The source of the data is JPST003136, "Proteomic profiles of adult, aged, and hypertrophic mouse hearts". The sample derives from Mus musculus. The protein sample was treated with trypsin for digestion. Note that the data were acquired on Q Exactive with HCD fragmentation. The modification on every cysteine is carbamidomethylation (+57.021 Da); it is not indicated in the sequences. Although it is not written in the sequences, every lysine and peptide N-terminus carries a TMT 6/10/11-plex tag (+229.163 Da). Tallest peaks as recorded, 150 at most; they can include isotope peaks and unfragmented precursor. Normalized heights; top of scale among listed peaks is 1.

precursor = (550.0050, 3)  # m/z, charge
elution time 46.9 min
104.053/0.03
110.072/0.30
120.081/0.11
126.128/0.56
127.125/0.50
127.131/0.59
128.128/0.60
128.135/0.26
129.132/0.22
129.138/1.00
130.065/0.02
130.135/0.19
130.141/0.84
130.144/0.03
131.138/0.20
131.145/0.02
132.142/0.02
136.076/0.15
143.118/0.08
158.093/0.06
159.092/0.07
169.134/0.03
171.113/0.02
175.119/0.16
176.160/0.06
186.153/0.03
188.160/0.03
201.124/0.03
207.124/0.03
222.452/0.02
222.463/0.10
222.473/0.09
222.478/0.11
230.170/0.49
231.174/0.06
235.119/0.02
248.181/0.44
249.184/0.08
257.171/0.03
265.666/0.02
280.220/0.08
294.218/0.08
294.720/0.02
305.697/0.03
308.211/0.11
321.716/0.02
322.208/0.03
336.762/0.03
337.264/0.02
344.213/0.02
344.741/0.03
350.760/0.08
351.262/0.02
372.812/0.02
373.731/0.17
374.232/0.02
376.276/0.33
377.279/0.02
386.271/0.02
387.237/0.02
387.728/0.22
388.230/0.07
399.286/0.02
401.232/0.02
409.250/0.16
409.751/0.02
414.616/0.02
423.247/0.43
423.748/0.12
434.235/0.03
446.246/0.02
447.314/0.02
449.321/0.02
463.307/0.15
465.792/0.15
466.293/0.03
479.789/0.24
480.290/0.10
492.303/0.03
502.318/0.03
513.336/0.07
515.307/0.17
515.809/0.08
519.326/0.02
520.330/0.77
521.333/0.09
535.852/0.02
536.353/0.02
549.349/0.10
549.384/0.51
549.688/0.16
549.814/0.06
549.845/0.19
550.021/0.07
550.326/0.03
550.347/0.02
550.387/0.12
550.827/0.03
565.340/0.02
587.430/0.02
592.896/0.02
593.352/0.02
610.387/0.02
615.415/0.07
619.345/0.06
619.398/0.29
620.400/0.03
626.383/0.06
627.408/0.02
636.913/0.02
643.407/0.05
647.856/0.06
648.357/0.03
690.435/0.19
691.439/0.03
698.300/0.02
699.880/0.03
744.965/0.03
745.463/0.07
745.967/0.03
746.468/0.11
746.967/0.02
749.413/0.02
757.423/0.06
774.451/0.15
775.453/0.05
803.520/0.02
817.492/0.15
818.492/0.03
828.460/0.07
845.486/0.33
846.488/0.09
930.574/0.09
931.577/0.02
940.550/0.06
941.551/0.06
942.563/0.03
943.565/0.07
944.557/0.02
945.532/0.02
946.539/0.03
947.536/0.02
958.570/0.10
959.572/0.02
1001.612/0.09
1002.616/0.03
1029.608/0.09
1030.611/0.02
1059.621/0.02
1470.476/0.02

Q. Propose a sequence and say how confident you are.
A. RGSIMALAVGSK
Estimated confidence: 0.99

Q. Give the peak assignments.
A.
129.14 → reporter
130.14 → reporter
520.33 → y3
128.13 → reporter
127.13 → reporter
126.13 → reporter
127.13 → reporter
230.17 → whole tag
423.25 → b6^2
376.28 → y1
845.49 → b6
619.40 → y4
128.14 → reporter
479.79 → b7^2
387.73 → b5^2
129.13 → reporter
131.14 → reporter
130.14 → reporter
690.44 → y5
515.31 → b8^2
463.31 → y2
774.45 → b5
817.49 → a6
423.75 → b6^2 13C
480.29 → b7^2 13C
958.57 → b7
521.33 → y3 13C
1001.61 → a8
1029.61 → b8
846.49 → b6 13C
930.57 → a7
515.81 → b8^2 13C
143.12 → int. AV-CO
828.46 → b6-NH3
388.23 → b5^2 13C
615.42 → a4
231.17 → whole tag 13C
757.42 → b5-NH3
626.38 → b4-NH3
775.45 → b5 13C
643.41 → b4
691.44 → y5 13C
130.14 → reporter
1002.62 → a8 13C
322.21 → b4^2
818.49 → a6 13C
104.05 → immonium M
620.40 → y4 13C
502.32 → y3-H2O
201.12 → int. SI
959.57 → b7 13C
131.15 → reporter
931.58 → a7 13C
386.27 → b1
171.11 → int. AV
132.14 → reporter 13C
377.28 → y1 13C
265.67 → b3^2
803.52 → y6
1030.61 → b8 13C
593.35 → b10^2